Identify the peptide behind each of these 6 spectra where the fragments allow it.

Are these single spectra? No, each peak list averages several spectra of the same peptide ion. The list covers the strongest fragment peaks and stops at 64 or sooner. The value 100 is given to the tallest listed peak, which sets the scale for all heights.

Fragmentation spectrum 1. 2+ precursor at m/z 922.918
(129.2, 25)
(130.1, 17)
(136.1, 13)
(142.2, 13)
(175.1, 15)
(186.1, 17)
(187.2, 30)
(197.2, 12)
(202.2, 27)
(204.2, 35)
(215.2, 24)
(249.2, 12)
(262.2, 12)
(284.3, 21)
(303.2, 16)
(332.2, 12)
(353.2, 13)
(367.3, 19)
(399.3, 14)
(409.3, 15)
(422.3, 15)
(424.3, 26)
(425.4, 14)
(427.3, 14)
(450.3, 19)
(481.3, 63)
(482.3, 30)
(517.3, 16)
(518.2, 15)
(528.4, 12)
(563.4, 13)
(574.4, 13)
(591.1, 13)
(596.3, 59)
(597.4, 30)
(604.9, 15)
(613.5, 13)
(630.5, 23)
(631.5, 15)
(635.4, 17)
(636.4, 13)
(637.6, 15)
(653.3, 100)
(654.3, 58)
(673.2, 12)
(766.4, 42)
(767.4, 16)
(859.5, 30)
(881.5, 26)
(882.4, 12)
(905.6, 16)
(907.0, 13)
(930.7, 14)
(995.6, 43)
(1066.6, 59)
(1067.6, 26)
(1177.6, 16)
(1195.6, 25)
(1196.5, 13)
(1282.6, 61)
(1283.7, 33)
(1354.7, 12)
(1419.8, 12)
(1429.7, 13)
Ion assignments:
204.2 → y2+
367.3 → y3+
424.3 → y4+
481.3 → y5+
596.3 → y6+
653.3 → y7+
766.4 → y8+
881.5 → y9+
995.6 → y10+
1066.6 → y11+
1195.6 → y12+
1282.6 → y13+
1429.7 → y14+
215.2 → b2+
563.4 → b5+
129.2 → y1-H2O+
186.1 → y2-H2O+
635.4 → y7-H2O+
197.2 → b2-H2O+
284.3 → b3-H2O+
399.3 → b4-NH3+
187.2 → a2+
136.1 → immonium Y
597.4 → y6+ isotope
767.4 → y8+ isotope
882.4 → y9+ isotope
1067.6 → y11+ isotope
1196.5 → y12+ isotope
1283.7 → y13+ isotope
Assignment: ITSNFSEANDIGN(deam)GGYGK (0.99)
Mods: deamidation on N13 | Formula: C78H117N21O31 | Cleavages seen: 14 of 17 | Residues whose order the peaks leave open: I1-T2, S3-N4, G17-K18

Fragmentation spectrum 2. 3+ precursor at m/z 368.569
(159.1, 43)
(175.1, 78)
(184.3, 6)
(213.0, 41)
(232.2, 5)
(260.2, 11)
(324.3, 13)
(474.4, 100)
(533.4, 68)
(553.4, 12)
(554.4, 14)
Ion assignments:
175.1 → y1+
474.4 → y4+
533.4 → b5+
553.4 → y5-H2O+
554.4 → y5-NH3+
Assignment: KPPPLPLSVR (0.90)
Mods: none | Formula: C52H90N14O12 | Cleavages seen: 3 of 9 | Residues whose order the peaks leave open: K1-L5, L7-V9

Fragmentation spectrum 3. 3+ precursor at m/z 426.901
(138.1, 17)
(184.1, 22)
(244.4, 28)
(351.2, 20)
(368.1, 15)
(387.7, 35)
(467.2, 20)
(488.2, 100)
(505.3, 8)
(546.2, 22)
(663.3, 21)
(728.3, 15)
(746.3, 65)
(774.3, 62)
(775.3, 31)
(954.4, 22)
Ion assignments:
488.2 → y4+
244.4 → y4++
746.3 → y6+
954.4 → y8+
351.2 → y9+++
728.3 → y6-H2O+
368.1 → a4+
505.3 → a5+
387.7 → b7-NH3++ or b7-H2O++
Assignment: KVPAHEEPIMK (0.90)
Mods: none | Formula: C57H95N15O16S | Cleavages seen: 4 of 10 | Residues whose order the peaks leave open: K1-V2, A4-H5, P8-K11

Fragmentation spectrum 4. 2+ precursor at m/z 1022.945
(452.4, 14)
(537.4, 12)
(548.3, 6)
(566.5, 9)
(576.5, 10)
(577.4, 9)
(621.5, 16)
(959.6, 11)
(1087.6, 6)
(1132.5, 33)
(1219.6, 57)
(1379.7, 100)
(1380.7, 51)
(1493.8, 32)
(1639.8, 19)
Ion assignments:
1132.5 → y10+
1219.6 → y11+
1379.7 → y12+
1639.8 → y14+
1493.8 → b13-H2O+
1380.7 → y12+ isotope
Assignment: GANYFIC(cam)SFPGHC(cam)QAGMK (0.60)

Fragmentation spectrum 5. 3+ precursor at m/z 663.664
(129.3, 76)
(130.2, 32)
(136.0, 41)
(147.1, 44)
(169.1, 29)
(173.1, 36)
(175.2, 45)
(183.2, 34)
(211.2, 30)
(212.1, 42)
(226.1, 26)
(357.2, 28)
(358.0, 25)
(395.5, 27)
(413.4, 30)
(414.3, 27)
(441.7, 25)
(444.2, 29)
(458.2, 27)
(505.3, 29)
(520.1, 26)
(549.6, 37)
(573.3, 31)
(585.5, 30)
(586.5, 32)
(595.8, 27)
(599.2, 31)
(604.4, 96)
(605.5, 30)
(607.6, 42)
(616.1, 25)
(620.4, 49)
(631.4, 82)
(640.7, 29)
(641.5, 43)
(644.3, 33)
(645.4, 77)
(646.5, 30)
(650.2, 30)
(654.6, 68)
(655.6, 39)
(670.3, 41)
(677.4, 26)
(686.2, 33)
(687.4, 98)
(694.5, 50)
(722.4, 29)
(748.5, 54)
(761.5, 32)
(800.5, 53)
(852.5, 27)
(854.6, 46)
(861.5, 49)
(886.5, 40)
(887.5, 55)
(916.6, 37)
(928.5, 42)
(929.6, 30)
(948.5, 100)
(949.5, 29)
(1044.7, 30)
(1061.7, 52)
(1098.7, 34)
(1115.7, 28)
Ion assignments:
147.1 → y1+
505.3 → y4+
620.4 → y5+
748.5 → y6+
861.5 → y7+
948.5 → y8+
1061.7 → y9+
458.2 → b4+
573.3 → b5+
687.4 → b6+
800.5 → b7+
928.5 → b8+
929.6 → b8+ isotope
949.5 → y8+ isotope
Assignment: KEEADNLQISLQDETQK (0.99)
Mods: none | Formula: C82H137N23O34 | Cleavages seen: 11 of 16 | Residues whose order the peaks leave open: K1-A4, E14-Q16

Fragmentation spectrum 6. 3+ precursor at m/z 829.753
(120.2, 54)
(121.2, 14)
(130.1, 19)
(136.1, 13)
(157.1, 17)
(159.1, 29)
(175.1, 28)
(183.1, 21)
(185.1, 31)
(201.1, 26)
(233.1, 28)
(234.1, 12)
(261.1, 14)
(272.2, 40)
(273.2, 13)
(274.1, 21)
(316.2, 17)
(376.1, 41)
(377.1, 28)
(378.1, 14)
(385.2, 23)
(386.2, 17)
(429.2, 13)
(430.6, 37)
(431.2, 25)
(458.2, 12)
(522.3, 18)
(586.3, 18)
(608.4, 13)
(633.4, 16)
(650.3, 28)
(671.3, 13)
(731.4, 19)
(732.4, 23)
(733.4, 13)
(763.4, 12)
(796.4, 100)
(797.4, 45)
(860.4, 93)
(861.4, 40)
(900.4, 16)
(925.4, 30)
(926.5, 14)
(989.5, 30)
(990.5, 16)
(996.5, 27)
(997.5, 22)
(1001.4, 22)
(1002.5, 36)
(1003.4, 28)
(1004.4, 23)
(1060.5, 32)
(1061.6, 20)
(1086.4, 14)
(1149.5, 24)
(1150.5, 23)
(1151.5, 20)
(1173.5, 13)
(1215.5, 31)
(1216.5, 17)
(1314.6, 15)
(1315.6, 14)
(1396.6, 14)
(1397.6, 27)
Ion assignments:
175.1 → y1+
522.3 → y4+
650.3 → y5+
763.4 → y6+
860.4 → y7+
430.6 → y7++
989.5 → y8+
1060.5 → y9+
1173.5 → y10+
185.1 → b2+
429.2 → b4+
671.3 → b6+
900.4 → b8+
1086.4 → b9+
1215.5 → b10+
608.4 → b10++
1314.6 → b11+
157.1 → a2+ or y1-H2O+
159.1 → immonium W
861.4 → y7+ isotope
990.5 → y8+ isotope
1061.6 → y9+ isotope
1216.5 → b10+ isotope
1315.6 → b11+ isotope
Assignment: LAEDLEQTWEVLAEPIQTVM(ox)R (0.99)
Mods: oxidation on M20 | Formula: C109H175N27O37S | Cleavages seen: 14 of 20 | Residues whose order the peaks leave open: L1-A2, E3-D4, L5-E6, Q7-T8, T18-M20

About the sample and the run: Species sampled: Zea mays. The fragmentation method was HCD. Low-resolution MS/MS; allow 0.5 m/z on fragment masses.